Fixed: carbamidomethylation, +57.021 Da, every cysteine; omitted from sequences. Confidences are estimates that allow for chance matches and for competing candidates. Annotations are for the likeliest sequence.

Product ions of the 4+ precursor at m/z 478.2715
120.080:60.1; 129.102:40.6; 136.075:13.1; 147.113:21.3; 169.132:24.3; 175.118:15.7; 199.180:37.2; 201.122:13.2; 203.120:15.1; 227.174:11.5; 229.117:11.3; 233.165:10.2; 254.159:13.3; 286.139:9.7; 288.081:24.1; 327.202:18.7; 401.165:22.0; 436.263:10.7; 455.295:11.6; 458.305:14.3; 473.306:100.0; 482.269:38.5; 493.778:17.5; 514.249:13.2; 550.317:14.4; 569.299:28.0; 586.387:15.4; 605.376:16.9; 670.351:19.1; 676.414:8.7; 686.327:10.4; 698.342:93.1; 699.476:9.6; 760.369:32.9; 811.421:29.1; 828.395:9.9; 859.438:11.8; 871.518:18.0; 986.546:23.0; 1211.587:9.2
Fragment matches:
mz,ion
147.113,y_1 +K
473.306,y_4 +PTK
586.387,y_5 +I
699.476,y_6 +L
871.518,y_8 +GD
436.263,y_8^2
986.546,y_9 +D
493.778,y_9^2
550.317,y_10^2 +L
254.159,b_2 +RP
482.269,b_4 +LD
569.299,b_5 +S
698.342,b_6 +E
811.421,b_7 +I
1211.587,b_11
129.102,y_1-H2O
455.295,y_4-H2O
175.118,b_3-H2O^2
670.351,a_6
199.180,IL-CO internal
201.122,LD-CO internal
227.174,IL internal
229.117,LD internal
286.139,LDG internal
288.081,DGD internal
327.202,PTK internal
401.165,LDGD internal
Peptide matches: {"RPLDSEILDGDLIPTKK": "99%"}
Modified residues: none; Chemical formula: C84H144N22O28; Theoretical neutral mass: 1909.0520 Da; Share of listed intensity explained: 74%; From protein: K Homology domain-containing protein (fubl-2, Q23487); Organism: Caenorhabditis elegans; Residues whose order the peaks leave open: R1-P2, L3-D4, G10-D11, P14-K16

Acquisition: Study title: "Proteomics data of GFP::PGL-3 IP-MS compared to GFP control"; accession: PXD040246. organism=Caenorhabditis elegans. Experimental condition: material: embryos; treatment: heat stress (26 °C); extract: GFP-Trap immunoprecipitation. The sample was digested using trypsin. The instrument in this experiment was Orbitrap Exploris 480; ions were fragmented by HCD.